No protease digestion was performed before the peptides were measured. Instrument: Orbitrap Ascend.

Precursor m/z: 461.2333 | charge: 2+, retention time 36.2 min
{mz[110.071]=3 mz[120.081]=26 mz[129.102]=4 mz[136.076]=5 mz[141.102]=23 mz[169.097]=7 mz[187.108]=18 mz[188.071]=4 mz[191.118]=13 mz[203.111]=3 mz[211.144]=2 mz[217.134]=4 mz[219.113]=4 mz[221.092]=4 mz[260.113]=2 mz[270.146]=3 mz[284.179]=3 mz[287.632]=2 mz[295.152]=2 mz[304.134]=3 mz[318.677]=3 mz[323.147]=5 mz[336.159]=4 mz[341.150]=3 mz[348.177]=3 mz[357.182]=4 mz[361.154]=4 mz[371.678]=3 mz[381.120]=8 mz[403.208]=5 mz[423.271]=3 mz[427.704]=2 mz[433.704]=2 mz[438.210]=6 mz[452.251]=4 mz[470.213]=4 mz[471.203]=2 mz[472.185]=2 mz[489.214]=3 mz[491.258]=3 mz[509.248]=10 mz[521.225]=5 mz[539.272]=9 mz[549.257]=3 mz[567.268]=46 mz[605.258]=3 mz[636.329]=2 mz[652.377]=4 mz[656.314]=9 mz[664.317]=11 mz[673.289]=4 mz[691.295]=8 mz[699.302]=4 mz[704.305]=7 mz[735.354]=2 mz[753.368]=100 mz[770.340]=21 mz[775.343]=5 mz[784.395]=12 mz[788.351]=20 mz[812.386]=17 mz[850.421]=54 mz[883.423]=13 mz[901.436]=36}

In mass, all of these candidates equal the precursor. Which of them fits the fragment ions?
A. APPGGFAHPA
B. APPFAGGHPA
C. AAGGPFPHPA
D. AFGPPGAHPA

B, namely APPFAGGHPA. Matching b and y ions: 6 for A, 8 for B, 3 for C and 4 for D.

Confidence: 0.99
Peaks accounted for: 110.07 imm H; 120.08 imm F; 141.10 a2; 169.10 b2; 187.11 y2; 191.12 internal FA-CO; 219.11 internal FA; 323.15 internal AGGH; 438.21 y5; 509.25 y6; 567.27 internal PFAGGH; 656.31 y7; 735.35 b8; 753.37 y8; 850.42 y9